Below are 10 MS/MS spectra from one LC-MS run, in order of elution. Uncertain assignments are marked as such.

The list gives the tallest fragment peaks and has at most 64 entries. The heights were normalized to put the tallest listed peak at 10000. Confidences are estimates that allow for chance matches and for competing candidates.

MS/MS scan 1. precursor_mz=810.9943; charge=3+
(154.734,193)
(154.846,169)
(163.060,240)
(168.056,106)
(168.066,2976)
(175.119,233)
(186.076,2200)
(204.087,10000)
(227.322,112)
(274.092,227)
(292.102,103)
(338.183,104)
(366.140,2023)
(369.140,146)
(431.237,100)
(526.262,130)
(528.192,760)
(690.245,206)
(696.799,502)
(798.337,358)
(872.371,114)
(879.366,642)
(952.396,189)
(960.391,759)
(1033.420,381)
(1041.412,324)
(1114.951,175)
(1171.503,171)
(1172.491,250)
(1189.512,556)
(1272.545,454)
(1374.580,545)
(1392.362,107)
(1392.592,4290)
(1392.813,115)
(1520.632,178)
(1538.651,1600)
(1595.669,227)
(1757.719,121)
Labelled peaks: 175.119: y1, 338.183: y2, 526.262: y4, 369.140: b3-H2O, 168.066: ox HexNAc-2H2O, 186.076: ox HexNAc-H2O, 204.087: ox HexNAc, 366.140: ox HexHexNAc, 528.192: ox Hex2HexNAc, 696.799: Y1(2+), 798.337: Y2(2+), 879.366: Y3(2+), 960.391: Y4(2+), 1041.412: Y5(2+), 1189.512: Y0, 1392.592: Y1, 1538.651: Y1+Fuc, 1595.669: Y2, 1757.719: Y3
Top hit: EEQYNSTYR with an N-glycan of about 1241 Da, composition not settled
Conf.: good, 90%

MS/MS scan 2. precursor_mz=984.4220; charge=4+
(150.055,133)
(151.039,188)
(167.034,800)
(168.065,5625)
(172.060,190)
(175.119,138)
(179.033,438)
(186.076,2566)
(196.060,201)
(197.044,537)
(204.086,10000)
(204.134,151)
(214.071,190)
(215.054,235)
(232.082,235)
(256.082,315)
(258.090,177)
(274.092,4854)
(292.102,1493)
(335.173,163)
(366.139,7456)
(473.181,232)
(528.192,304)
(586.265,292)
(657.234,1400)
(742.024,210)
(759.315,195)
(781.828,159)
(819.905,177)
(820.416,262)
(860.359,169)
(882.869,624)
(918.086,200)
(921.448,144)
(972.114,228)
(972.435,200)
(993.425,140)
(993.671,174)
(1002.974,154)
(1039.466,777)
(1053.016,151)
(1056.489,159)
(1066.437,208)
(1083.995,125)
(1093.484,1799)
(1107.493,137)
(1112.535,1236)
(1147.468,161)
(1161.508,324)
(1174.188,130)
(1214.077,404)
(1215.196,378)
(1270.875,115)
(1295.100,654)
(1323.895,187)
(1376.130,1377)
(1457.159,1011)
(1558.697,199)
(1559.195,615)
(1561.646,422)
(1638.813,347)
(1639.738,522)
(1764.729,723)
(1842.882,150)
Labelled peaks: -
Top hit: unknown

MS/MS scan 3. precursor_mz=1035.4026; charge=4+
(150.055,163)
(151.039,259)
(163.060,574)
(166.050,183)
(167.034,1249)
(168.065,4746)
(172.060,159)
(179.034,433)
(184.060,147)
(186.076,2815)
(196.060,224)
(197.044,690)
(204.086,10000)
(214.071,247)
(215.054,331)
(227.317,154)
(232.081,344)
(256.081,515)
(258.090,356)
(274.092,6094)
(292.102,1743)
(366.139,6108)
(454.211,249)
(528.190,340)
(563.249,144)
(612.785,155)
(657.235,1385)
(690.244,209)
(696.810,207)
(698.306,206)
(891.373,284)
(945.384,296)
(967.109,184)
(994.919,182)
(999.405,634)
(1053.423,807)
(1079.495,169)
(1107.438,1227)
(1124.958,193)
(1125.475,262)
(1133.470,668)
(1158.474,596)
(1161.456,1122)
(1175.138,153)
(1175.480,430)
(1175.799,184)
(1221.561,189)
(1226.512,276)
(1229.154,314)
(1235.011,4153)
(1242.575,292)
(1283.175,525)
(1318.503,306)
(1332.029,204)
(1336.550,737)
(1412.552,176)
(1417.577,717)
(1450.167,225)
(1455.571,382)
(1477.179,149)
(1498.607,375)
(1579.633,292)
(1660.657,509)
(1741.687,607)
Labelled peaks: 1158.474: y10, 1318.503: y11, 1455.571: y12, 994.919: y16(2+), 698.306: b5, 168.065: ox HexNAc-2H2O, 186.076: ox HexNAc-H2O, 204.086: ox HexNAc, 274.092: ox NeuAc-H2O, 292.102: ox NeuAc, 366.139: ox HexHexNAc, 528.190: ox Hex2HexNAc, 657.235: ox HexHexNAcNeuAc, 891.373: Y2(3+), 945.384: Y3(3+), 999.405: Y4(3+), 1053.423: Y5(3+), 1133.470: Y0(2+), 1235.011: Y1(2+), 1336.550: Y2(2+), 1417.577: Y3(2+), 1498.607: Y4(2+), 1579.633: Y5(2+), 258.090: int. C(+57.02)P
Top hit: YN(+1872.65)WSFIHC(+57.02)PAC(+57.02)QC(+57.02)NGHSK
Conf.: good, 90%
Chemical formula: C168H252N34O81S3

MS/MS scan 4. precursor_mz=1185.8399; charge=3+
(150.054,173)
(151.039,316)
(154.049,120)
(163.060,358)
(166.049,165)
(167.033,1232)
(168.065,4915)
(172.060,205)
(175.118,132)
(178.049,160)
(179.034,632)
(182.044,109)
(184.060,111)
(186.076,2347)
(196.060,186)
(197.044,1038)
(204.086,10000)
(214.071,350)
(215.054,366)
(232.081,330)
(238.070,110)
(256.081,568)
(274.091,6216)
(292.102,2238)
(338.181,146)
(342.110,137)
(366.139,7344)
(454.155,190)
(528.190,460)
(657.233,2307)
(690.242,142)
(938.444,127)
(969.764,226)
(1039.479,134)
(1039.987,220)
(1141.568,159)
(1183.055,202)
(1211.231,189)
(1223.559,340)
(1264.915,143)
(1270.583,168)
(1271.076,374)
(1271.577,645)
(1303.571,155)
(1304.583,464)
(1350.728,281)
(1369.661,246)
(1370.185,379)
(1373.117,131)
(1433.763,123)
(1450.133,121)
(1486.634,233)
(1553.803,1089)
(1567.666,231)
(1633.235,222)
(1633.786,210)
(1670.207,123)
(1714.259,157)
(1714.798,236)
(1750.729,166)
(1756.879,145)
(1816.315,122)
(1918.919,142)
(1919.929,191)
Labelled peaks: -
Top hit: no reliable match

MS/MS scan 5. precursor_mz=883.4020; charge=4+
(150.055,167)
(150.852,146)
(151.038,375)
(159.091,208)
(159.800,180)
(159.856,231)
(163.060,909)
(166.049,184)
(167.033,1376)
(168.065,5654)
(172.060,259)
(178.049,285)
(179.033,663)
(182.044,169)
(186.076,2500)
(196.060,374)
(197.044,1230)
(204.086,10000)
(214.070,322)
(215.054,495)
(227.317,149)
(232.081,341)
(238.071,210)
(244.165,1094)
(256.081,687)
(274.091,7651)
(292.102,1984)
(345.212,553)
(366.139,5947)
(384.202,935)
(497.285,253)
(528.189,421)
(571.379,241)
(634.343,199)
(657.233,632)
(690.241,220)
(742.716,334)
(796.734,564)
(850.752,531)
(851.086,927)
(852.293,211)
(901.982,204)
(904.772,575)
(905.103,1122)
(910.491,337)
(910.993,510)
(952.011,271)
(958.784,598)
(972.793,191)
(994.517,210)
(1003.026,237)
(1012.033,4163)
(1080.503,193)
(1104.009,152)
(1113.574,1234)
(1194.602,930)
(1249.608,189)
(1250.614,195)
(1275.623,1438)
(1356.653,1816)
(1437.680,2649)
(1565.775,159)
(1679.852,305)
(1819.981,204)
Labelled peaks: 244.165: y2, 345.212: y3, 571.379: y5, 384.202: b3, 497.285: b4, 634.343: b5, 1249.608: b10, 168.065: ox HexNAc-2H2O, 186.076: ox HexNAc-H2O, 204.086: ox HexNAc, 274.091: ox NeuAc-H2O, 292.102: ox NeuAc, 366.139: ox HexHexNAc, 528.189: ox Hex2HexNAc, 657.233: ox HexHexNAcNeuAc, 742.716: Y2(3+), 796.734: Y3(3+), 850.752: Y4(3+), 904.772: Y5(3+), 910.491: Y0(2+), 1012.033: Y1(2+), 1113.574: Y2(2+), 1194.602: Y3(2+), 1275.623: Y4(2+), 1356.653: Y5(2+), 1819.981: Y0, 159.091: W immonium, 851.086: Y4(3+) M+1, 905.103: Y5(3+) M+1, 910.993: Y0(2+) M+1, 1250.614: b10 M+1
Top hit: VFHIHN(+1710.60)ESWVLLTPK
Conf.: good, 90%
Chemical formula: C152H236N26O69

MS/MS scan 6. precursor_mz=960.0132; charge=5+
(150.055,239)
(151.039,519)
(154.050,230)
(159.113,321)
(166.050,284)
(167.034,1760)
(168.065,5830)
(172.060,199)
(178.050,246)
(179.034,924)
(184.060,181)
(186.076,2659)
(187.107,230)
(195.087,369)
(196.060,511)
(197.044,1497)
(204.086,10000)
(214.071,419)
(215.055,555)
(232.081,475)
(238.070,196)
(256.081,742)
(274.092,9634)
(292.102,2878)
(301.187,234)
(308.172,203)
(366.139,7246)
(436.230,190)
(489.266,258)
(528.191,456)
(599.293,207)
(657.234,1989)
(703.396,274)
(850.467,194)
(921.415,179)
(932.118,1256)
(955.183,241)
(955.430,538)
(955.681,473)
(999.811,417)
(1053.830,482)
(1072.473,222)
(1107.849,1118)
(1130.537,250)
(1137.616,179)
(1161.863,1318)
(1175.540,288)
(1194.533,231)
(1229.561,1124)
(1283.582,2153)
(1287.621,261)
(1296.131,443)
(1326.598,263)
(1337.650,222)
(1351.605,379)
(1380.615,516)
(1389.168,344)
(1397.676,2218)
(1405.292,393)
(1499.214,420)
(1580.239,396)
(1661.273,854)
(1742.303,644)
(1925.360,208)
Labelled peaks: -
Top hit: no peptide assigned

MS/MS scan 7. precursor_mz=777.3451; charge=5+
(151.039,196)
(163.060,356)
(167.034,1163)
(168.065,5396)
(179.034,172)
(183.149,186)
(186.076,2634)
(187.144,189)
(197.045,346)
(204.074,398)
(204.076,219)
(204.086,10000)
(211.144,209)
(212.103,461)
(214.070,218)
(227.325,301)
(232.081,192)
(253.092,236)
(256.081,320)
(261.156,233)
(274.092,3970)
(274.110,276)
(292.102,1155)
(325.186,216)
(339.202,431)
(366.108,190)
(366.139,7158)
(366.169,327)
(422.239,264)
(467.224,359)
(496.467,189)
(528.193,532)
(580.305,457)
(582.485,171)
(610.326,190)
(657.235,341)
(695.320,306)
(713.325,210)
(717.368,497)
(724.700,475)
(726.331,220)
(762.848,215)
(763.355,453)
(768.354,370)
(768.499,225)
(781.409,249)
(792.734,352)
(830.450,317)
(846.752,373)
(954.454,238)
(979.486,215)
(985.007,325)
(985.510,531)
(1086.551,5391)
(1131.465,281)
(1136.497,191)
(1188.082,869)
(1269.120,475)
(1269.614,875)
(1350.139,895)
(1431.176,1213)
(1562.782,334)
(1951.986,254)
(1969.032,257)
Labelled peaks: 261.156: y2, 467.224: b4, 580.305: b5, 717.368: b6, 830.450: b7, 610.326: b10(2+), 781.409: b13(2+), 187.144: a2, 168.065: ox HexNAc-2H2O, 186.076: ox HexNAc-H2O, 204.086: ox HexNAc, 274.092: ox NeuAc-H2O, 292.102: ox NeuAc, 366.139: ox HexHexNAc, 528.193: ox Hex2HexNAc, 657.235: ox HexHexNAcNeuAc, 724.700: Y1(3+), 954.454: Y5(3+), 985.007: Y0(2+), 1086.551: Y1(2+), 1188.082: Y2(2+), 1269.120: Y3(2+), 1350.139: Y4(2+), 1431.176: Y5(2+), 253.092: int. HD, 985.510: Y0(2+) M+1, 1269.614: Y3(2+) M+1
Top hit: TIHDLHLFIENIDFN(+1913.68)K
Conf.: good, 90%
Chemical formula: C164H256N28O79

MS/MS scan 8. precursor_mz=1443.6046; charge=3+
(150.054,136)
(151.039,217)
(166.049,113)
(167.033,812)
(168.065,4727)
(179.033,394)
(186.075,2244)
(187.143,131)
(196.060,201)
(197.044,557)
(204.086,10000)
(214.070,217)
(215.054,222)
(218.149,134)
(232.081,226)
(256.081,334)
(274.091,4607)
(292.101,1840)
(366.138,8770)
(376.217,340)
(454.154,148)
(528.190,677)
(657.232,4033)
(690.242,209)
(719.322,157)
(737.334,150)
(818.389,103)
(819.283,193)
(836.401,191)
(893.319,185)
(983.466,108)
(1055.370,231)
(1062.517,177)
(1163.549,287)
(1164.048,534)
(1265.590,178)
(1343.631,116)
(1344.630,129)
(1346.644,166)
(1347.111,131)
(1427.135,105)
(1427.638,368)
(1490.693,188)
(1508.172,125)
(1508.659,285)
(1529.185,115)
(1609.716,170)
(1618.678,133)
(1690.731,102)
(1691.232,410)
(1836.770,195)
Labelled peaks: 218.149: y2, 376.217: y4, 737.334: b6, 836.401: b7, 983.466: b8, 719.322: b6-H2O, 818.389: b7-H2O, 187.143: a2, 168.065: ox HexNAc-2H2O, 186.075: ox HexNAc-H2O, 204.086: ox HexNAc, 274.091: ox NeuAc-H2O, 292.101: ox NeuAc, 366.138: ox HexHexNAc, 528.190: ox Hex2HexNAc, 657.232: ox HexHexNAcNeuAc, 1163.549: Y1(2+), 1427.135: Y4(2+), 1508.172: Y5(2+), 1164.048: Y1(2+) M+1, 1427.638: Y4(2+) M+1
Top hit: TLYETEVFSTDFSN(+2204.77)ISAAK via the M+1 peak
Conf.: good, 90%
Chemical formula: C179H279N27O95

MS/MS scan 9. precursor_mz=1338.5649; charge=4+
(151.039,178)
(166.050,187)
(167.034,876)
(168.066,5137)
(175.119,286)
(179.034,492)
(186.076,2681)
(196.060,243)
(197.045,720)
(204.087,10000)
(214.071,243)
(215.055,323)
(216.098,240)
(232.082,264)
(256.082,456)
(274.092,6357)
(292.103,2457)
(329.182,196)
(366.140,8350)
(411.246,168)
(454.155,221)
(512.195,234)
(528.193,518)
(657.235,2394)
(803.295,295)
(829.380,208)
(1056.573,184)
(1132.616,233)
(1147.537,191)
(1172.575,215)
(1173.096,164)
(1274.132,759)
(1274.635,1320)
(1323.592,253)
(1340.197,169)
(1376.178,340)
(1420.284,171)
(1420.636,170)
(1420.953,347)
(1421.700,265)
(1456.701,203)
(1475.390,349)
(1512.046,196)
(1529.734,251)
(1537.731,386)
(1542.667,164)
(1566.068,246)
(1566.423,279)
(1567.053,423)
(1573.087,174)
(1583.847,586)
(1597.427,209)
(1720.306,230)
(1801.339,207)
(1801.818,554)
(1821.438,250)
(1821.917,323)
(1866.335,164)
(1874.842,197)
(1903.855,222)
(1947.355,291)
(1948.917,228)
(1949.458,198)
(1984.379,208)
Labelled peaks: 175.119: y1, 411.246: y3, 829.380: y7, 216.098: b2, 329.182: b3, 1529.734: y13-NH3, 168.066: ox HexNAc-2H2O, 186.076: ox HexNAc-H2O, 204.087: ox HexNAc, 274.092: ox NeuAc-H2O, 292.103: ox NeuAc, 366.140: ox HexHexNAc, 512.195: ox HexHexNAcFuc, 528.193: ox Hex2HexNAc, 657.235: ox HexHexNAcNeuAc, 1274.132: Y1(2+), 1456.701: Y3(2+), 1537.731: Y4(2+), 1274.635: Y1(2+) M+1
Top hit: SQILEGLGFN(+3007.06)LTELSESDVHR
Conf.: good, 90%
Chemical formula: C216H348N36O119

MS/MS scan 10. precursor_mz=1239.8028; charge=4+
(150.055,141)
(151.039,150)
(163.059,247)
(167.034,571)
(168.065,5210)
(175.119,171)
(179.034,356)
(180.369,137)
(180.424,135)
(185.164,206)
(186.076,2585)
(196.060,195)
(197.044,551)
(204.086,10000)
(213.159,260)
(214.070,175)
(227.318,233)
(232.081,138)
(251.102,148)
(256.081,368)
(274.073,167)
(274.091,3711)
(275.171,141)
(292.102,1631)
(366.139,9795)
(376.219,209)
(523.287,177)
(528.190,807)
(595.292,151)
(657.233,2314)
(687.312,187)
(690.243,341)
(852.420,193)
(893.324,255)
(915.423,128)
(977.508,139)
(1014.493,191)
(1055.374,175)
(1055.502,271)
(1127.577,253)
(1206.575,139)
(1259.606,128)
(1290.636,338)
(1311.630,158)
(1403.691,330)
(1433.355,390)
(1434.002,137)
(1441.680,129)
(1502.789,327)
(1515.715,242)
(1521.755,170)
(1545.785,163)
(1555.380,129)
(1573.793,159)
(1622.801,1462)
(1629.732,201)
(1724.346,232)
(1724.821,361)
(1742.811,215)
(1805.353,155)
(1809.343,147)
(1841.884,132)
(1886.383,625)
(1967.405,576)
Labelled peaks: 275.171: y3, 376.219: y4, 523.287: y5, 852.420: y9, 213.159: b2, 1014.493: b10, 1127.577: b11, 1290.636: b12, 1502.789: b14, 185.164: a2, 168.065: ox HexNAc-2H2O, 186.076: ox HexNAc-H2O, 204.086: ox HexNAc, 274.091: ox NeuAc-H2O, 292.102: ox NeuAc, 366.139: ox HexHexNAc, 528.190: ox Hex2HexNAc, 657.233: ox HexHexNAcNeuAc, 1622.801: Y1(2+), 1724.346: Y2(2+), 1805.353: Y3(2+), 1886.383: Y4(2+), 1967.405: Y5(2+)
Top hit: IVLDPSGSMNIYLVLDGSDSIGASN(+1913.68)FTGAK via the M+1 peak
Conf.: good, 90%
Chemical formula: C206H332N38O99S

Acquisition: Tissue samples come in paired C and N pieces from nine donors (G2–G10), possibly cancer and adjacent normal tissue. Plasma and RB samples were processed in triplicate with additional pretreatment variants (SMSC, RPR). The sample: material: plasma. Peptides were generated by digestion with trypsin. Frag. method: HCD.